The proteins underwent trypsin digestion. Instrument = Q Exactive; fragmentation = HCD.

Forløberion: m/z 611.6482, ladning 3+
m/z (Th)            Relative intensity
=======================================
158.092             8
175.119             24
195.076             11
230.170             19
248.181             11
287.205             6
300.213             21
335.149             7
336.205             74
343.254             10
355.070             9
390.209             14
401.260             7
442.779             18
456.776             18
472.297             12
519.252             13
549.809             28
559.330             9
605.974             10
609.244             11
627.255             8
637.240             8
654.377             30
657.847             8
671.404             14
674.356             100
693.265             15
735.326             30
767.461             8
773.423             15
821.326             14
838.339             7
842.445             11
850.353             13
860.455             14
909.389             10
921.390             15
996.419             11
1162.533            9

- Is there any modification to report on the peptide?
  Yes, it bears a TMT 6/10/11-plex tag on the N-terminus.

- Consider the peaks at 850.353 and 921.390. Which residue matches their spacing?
  Taking the difference yields 71.037, in agreement with alanine (A), residue mass 71.037.

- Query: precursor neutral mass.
  Multiplying (m/z − 1.00728) by 3 gives a neutral mass of 1831.923 Da.

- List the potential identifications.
  (+229.16)-RLGDLQADSEESQR (0.99)

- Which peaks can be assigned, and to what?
  - 158.092: y_1-NH3
- 175.119: y_1
- 230.170: cleaved tag
- 336.205: b_4 2+
- 390.209: y_3
- 456.776: b_6 2+
- 519.252: y_4
- 549.809: b_8 2+
- 605.974: p-NH3 3+
- 654.377: b_4-NH3
- 657.847: b_10 2+
- 671.404: b_4
- 735.326: y_6
- 767.461: b_5-NH3
- 850.353: y_7
- 921.390: y_8
- 1162.533: y_10

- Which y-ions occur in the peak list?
  y1, y3, y4, y6, y7, y8 and y10.